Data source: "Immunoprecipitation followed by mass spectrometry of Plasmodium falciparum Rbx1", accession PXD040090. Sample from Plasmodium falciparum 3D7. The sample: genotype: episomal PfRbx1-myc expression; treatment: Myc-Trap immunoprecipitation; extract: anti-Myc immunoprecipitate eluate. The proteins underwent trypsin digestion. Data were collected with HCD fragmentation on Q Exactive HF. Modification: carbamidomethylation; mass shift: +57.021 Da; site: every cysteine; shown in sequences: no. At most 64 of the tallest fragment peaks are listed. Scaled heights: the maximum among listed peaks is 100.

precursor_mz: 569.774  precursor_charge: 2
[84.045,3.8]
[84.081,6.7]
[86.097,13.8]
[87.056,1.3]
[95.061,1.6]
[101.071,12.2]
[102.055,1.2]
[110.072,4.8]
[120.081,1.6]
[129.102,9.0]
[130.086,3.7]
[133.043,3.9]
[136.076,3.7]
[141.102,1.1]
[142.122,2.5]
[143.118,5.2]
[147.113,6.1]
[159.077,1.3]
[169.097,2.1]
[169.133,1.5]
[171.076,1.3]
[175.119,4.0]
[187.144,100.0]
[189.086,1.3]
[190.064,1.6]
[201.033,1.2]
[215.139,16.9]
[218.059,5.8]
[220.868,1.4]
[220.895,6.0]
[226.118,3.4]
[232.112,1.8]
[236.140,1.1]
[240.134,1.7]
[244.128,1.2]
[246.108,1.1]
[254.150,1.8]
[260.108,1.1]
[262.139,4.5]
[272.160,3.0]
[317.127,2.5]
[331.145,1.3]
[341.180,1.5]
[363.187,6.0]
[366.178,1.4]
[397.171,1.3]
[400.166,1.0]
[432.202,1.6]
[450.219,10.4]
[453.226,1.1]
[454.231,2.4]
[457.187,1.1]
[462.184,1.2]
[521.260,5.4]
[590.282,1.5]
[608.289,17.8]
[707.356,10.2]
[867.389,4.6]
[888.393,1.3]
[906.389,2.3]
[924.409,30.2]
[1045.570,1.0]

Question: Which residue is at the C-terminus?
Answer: Residue: lysine (K).

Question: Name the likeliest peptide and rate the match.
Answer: TLGCVSASTDK 99%

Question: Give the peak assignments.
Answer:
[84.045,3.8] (none)
[84.081,6.7] (K-NH3 immonium)
[86.097,13.8] (L/I immonium)
[87.056,1.3] (none)
[95.061,1.6] (none)
[101.071,12.2] (none)
[102.055,1.2] (none)
[110.072,4.8] (none)
[120.081,1.6] (none)
[129.102,9.0] (y1-H2O+)
[130.086,3.7] (y1-NH3+)
[133.043,3.9] (C(cam) immonium)
[136.076,3.7] (none)
[141.102,1.1] (none)
[142.122,2.5] (none)
[143.118,5.2] (none)
[147.113,6.1] (y1+)
[159.077,1.3] (internal-SA)
[169.097,2.1] (none)
[169.133,1.5] (none)
[171.076,1.3] (internal-ST-H2O)
[175.119,4.0] (none)
[187.144,100.0] (a2+)
[189.086,1.3] (internal-ST)
[190.064,1.6] (internal-GC-CO)
[201.033,1.2] (none)
[215.139,16.9] (b2+)
[218.059,5.8] (internal-GC)
[220.868,1.4] (none)
[220.895,6.0] (none)
[226.118,3.4] (none)
[232.112,1.8] (internal-CV-CO)
[236.140,1.1] (none)
[240.134,1.7] (none)
[244.128,1.2] (y2-H2O+)
[246.108,1.1] (internal-SAS)
[254.150,1.8] (b3-H2O+)
[260.108,1.1] (internal-CV)
[262.139,4.5] (y2+)
[272.160,3.0] (b3+)
[317.127,2.5] (internal-GCV)
[331.145,1.3] (internal-LGC)
[341.180,1.5] (none)
[363.187,6.0] (y3+)
[366.178,1.4] (none)
[397.171,1.3] (none)
[400.166,1.0] (none)
[432.202,1.6] (none)
[450.219,10.4] (y4+)
[453.226,1.1] (none)
[454.231,2.4] (none)
[457.187,1.1] (none)
[462.184,1.2] (none)
[521.260,5.4] (y5+)
[590.282,1.5] (y6-H2O+)
[608.289,17.8] (y6+)
[707.356,10.2] (y7+)
[867.389,4.6] (y8+)
[888.393,1.3] (none)
[906.389,2.3] (none)
[924.409,30.2] (y9+)
[1045.570,1.0] (none)

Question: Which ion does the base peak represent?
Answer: The signal at m/z 187.144 corresponds to a2+, namely the first 2 residues (TL), charge 1+, minus CO.

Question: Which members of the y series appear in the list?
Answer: y1, y2, y3, y4, y5, y6, y7, y8 and y9.